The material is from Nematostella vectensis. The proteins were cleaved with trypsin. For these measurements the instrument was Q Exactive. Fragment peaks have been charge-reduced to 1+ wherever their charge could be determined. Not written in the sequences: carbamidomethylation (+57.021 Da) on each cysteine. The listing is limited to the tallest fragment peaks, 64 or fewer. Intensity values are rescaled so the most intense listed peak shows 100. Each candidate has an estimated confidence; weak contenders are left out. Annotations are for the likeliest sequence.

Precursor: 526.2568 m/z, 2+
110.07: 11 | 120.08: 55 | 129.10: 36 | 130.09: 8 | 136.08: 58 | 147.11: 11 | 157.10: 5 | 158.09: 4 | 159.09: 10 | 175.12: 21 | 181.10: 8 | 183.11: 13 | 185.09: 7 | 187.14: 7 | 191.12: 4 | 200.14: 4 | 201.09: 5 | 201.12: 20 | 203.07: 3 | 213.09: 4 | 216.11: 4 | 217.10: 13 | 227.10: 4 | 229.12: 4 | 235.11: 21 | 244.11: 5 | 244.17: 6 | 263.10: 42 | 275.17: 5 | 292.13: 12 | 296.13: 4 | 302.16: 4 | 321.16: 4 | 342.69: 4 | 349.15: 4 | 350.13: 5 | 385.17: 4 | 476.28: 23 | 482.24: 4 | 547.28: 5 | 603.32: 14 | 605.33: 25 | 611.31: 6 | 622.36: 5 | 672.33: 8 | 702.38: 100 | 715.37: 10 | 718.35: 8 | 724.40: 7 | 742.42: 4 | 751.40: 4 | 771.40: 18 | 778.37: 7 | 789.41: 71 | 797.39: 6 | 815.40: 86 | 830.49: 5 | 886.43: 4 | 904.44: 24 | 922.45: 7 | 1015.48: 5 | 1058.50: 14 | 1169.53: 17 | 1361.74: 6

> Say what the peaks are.
  702.38 y6
  789.41 y7
  120.08 imm F
  263.10 b2
  605.33 y5
  904.44 y8
  476.28 y4
  175.12 y1
  235.11 a2
  771.40 y7-H2O
  185.09 int(SP)
  350.13 b3
  157.10 int(SP-CO)
  227.10 int(PE)
  158.09 y1-NH3
  886.43 y8-H2O
  342.69 y6-H2O²⁺
  203.07 int(DS)

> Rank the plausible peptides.
- FDSPESTIR - 99%

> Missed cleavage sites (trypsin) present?
No missed sites.

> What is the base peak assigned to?
m/z 702.38, ion y6, the last 6 residues (PESTIR), charge 1+.

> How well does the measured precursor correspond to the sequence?
The mass error is +0.8 ppm, as the calculated m/z is 526.2564.

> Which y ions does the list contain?
y1, y4, y5, y6, y7 and y8.